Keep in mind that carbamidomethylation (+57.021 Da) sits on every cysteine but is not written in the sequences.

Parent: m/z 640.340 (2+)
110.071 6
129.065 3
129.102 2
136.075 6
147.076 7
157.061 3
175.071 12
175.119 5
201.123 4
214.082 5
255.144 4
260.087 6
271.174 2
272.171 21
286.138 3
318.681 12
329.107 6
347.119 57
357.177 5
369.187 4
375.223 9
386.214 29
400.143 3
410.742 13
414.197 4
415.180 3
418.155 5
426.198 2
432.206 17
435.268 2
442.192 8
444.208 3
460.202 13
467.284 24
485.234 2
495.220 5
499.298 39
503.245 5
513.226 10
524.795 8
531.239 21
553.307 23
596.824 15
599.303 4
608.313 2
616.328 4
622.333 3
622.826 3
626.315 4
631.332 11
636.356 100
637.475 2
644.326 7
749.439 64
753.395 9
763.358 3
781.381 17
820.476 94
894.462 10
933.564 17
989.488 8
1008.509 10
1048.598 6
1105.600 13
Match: SSGDIALHINPR
Conf.: 0.99
Calculated mass: 1278.6680 Da; Protein match: Galectin-4 (LGALS4, P56470); Position in protein: 229-240; Species: Homo sapiens; Observed mass: 1278.665 Da; Termini: one end was not made by the enzyme; Order taken from the database: none
Annotated peaks:
- 110.071: immonium H
- 147.076: a2
- 157.061: b2-H2O
- 175.071: b2
- 175.119: y1
- 214.082: b3-H2O
- 255.144: y2-NH3
- 260.087: int. SGD
- 272.171: y2
- 286.138: int. GDI
- 329.107: b4-H2O
- 347.119: b4
- 357.177: int. GDIA
- 369.187: y3-NH3
- 375.223: y6²⁺
- 386.214: y3
- 410.742: y7²⁺
- 432.206: a5
- 435.268: int. IALH
- 442.192: b5-H2O
- 460.202: b5
- 467.284: y8²⁺
- 499.298: y4
- 503.245: a6
- 513.226: b6-H2O
- 524.795: y9²⁺
- 531.239: b6
- 553.307: y10²⁺
- 596.824: y11²⁺
- 616.328: a7
- 626.315: b7-H2O
- 631.332: p-H2O²⁺
- 636.356: y5
- 644.326: b7
- 749.439: y6
- 781.381: b8
- 820.476: y7
- 894.462: b9
- 933.564: y8
- 1008.509: b10
- 1105.600: y10

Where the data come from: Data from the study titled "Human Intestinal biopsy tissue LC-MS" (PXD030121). Sample origin: Homo sapiens. Proteins were proteolysed with trypsin. Fragmentation: HCD; instrument: Orbitrap Exploris 480.